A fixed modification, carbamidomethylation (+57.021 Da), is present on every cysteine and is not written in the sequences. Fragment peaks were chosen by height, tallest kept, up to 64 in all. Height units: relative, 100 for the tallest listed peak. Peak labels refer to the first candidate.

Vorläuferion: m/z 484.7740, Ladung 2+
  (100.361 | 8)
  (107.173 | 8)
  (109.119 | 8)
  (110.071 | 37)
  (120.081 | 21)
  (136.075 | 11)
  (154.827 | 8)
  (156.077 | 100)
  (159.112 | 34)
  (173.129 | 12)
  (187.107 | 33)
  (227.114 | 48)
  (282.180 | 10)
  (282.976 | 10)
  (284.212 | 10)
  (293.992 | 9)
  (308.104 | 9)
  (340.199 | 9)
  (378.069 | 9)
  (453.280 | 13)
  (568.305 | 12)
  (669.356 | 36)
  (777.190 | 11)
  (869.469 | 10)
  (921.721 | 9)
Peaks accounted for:
immonium H	110.071
y1	156.077
a2	159.112
b2	187.107
y2	227.114
b3-H2O	282.180
y3	340.199
y4	453.280
y5	568.305
y6	669.356
y8	869.469
Best candidate: VSITDLLAH [very strong]
Modifications: none; Monoisotopic mass: 967.5338 Da; Precursor mass error: -0.4 ppm; Intensity explained: 71%; Backbone bonds with an ion: 8 of 8; Source protein: Ephrin type-A receptor 4 (EPHA4, P54764); Residues: 398-406; Measured neutral mass: 967.533 Da; Stretches of unproven order: none

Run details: Sample species: Homo sapiens. Recorded for this sample: material: cerebrospinal fluid; method: label-free nanoLC-MS/MS, Q Exactive DDA Top12. Peptide fragmentation: HCD.